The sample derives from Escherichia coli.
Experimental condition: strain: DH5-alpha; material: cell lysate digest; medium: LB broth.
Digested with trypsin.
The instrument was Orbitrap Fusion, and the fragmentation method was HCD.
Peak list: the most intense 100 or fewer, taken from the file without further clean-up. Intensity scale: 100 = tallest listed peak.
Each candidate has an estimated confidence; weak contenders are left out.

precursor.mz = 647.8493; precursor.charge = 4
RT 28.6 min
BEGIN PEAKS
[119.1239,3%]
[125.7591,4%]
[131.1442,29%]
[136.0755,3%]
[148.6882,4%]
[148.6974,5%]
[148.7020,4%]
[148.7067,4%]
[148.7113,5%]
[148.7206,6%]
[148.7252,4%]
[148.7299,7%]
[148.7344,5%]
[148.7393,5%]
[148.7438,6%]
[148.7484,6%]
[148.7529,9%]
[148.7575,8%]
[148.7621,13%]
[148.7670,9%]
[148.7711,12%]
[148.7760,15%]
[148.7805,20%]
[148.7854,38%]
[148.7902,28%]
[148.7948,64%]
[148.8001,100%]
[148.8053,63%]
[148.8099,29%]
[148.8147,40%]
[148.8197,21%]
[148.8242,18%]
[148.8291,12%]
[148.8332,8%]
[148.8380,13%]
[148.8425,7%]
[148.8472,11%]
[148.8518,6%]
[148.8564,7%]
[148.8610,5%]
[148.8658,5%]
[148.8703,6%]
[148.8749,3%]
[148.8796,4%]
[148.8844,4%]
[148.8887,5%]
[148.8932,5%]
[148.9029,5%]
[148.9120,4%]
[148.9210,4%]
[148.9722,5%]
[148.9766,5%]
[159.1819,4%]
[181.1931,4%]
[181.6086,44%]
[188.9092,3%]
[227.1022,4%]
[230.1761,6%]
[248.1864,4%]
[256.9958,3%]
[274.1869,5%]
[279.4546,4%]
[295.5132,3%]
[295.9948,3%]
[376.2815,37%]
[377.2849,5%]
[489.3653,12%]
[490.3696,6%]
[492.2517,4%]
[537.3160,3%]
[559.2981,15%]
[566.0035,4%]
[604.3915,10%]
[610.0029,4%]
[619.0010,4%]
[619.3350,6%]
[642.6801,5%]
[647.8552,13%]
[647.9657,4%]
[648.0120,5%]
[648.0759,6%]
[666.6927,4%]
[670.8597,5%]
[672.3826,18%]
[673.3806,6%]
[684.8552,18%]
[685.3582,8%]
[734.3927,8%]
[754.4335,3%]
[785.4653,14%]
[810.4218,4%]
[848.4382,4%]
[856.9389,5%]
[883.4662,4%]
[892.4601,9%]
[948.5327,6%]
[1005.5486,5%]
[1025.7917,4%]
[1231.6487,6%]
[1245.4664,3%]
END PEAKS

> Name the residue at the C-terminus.
That is lysine (K).

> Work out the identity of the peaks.
- y1 +K[TMT6plex], 376.2815
- y2 +I, 489.3653
- y3 +D, 604.3915
- b3 +[TMT6plex]-AEE, 559.2981
- b4 +I, 672.3826
- b5 +I, 785.4653
- b6 +Y, 948.5327
- b7 +G, 1005.5486
- b9 +PE, 1231.6487
- b10^2 +H, 684.8552
- b11^2 +V, 734.3927
- b14^2 +STG, 856.9389
- b15^2 +A, 892.4601
- y11-NH3^2, 670.8597
- b15-H2O^2, 883.4662
- imm. Y, 136.0755
- reporter, 131.1442
- y1 M+1, 377.2849
- y2 M+1, 490.3696
- b4 M+1, 673.3806
- b10^2 M+1, 685.3582

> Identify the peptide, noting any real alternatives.
[TMT6plex]-AEEIIYGPEHVSTGASNDIK[TMT6plex]
Probability correct: 99%

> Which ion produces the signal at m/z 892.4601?
m/z 892.4601 is labelled b15^2, which refers to the first 15 residues (AEEIIYGPEHVSTGA), charge 2+.

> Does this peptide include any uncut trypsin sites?
There are none.